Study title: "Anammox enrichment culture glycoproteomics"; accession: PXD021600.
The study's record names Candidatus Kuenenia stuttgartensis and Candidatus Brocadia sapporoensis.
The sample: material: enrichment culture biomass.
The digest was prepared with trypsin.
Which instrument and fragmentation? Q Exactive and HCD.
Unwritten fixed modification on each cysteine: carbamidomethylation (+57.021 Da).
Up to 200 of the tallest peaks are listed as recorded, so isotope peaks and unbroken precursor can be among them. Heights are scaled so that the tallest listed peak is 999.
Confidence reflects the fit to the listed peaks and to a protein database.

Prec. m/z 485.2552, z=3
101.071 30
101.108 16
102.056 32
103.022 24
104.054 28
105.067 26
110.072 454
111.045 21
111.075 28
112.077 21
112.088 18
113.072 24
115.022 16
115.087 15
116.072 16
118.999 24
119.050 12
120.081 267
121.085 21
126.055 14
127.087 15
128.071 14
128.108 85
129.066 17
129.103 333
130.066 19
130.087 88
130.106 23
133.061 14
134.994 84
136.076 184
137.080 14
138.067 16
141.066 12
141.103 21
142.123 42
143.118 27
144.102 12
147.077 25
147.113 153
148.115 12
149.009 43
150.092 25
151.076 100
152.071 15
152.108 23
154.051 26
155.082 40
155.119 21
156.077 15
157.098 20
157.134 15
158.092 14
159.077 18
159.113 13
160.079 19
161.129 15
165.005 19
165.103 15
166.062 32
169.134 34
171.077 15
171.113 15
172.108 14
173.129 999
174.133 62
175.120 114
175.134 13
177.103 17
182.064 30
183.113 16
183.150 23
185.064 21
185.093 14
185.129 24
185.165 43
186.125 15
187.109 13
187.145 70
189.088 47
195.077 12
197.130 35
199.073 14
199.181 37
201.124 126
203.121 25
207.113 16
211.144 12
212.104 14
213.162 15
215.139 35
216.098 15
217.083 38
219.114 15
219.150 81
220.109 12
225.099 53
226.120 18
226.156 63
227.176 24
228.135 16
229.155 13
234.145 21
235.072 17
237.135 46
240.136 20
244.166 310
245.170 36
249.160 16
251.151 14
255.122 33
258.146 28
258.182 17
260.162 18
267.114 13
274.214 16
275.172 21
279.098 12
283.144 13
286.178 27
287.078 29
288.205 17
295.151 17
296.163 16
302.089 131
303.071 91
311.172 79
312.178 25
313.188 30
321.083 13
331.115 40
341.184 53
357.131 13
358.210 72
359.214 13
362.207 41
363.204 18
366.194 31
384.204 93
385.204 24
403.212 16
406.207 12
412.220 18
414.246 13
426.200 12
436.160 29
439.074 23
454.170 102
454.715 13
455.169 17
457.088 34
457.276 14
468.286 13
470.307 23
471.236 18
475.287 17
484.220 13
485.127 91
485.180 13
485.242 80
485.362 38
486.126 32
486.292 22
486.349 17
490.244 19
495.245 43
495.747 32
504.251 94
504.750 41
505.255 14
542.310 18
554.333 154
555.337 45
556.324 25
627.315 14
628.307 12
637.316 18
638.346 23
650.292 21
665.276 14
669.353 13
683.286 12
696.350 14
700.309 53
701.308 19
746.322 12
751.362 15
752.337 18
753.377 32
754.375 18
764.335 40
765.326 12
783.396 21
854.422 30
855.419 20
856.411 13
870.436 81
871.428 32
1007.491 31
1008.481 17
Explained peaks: 101.11 is K immonium; 110.07 is H immonium; 111.08 is H immonium isotope; 120.08 is F immonium; 121.09 is F immonium isotope; 129.10 is y1-H2O; 130.09 is y1-NH3; 130.11 is y1-H2O isotope; 147.11 is y1; 148.12 is y1 isotope; 169.13 is internal PV-CO; 173.13 is a2; 174.13 is a2 isotope; 175.13 is a2 2nd isotope; 183.11 is b2-H2O; 197.13 is internal PV; 201.12 is b2; 212.10 is internal NP; 225.10 is internal HS; 226.16 is y2-H2O; 237.14 is internal VH; 244.17 is y2; 245.17 is y2 isotope; 311.17 is internal PVN; 312.18 is internal PVN isotope; 341.18 is y3-NH3; 358.21 is y3; 359.21 is y3 isotope; 384.20 is internal FVH; 385.20 is internal FVH isotope; 426.20 is internal NDPV; 454.17 is internal HSND; 457.28 is y4; 471.24 is internal FVHS; 495.25 is y9-H2O++; 495.75 is y9-H2O++ isotope; 504.25 is y9++; 504.75 is y9++ isotope; 505.26 is y9++ 2nd isotope; 554.33 is y5; 555.34 is y5 isotope; 627.32 is y11++; 669.35 is y6; 783.40 is y7; 870.44 is y8; 1007.49 is y9
Rank 1: SIFVHSNDPVNPK
Certainty: 0.99
Could also be: -
Mass error: +5.3 ppm | Order taken from the database: S1-I2, F3-V4